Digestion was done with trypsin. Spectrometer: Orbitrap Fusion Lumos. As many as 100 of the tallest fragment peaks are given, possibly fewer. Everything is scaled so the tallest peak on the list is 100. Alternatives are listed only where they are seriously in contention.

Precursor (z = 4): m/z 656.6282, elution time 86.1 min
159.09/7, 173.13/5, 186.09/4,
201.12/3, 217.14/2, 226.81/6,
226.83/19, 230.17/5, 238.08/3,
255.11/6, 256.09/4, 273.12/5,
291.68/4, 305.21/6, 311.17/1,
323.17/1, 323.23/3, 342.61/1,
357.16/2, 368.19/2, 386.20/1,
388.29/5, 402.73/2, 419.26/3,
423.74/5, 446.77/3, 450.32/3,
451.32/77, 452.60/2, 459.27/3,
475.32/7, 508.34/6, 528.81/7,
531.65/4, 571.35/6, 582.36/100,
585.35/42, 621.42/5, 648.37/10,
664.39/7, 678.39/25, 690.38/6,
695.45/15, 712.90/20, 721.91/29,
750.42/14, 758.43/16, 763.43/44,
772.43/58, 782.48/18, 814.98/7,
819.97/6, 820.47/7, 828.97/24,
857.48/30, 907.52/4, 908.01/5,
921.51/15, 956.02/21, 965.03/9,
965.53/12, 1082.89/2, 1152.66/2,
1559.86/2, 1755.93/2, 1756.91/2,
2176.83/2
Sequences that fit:
* [TMTpro]-NVGDRPLLWSTLGQSLMK[TMTpro] (99%)
PTMs: a TMTpro tag on the N-terminus and a TMTpro tag on K18
Molecular formula: C105[13C]14H197N27[15N]4O32S
Calculated monoisotopic mass: 2622.4813 Da
Intensity explained: 79%
Backbone bonds with an ion: 14 of 17
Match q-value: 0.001
Precursor neutral mass: 2622.484 Da
Residues the ladder does not order: V2-D4, P6-L7
Peaks accounted for: 582.36 y2 | 451.32 y1 | 772.43 b11^2 | 763.43 b11-H2O^2 | 585.35 b8^2 | 857.48 b13^2 | 721.91 b10^2 | 678.39 b9^2 | 828.97 b12^2 | 956.02 b15-H2O^2 | 712.90 b10-H2O^2 | 782.48 y4 | 921.51 b14^2 | 695.45 y3 | 965.53 b15^2 M+1 | 965.03 b15^2 | 528.81 b7^2 | 159.09 imm(W) | 820.47 b12-H2O^2 M+1 | 690.38 b4 | 819.97 b12-H2O^2 | 305.21 whole tag | 255.11 int GQS-H2O | 423.74 b5^2 | 173.13 int SL-CO | 273.12 int GQS | 291.68 y2^2 | 186.09 int GQ | 201.12 int SL | 419.26 b1 | 446.77 y5-H2O^2 | 386.20 int LGQS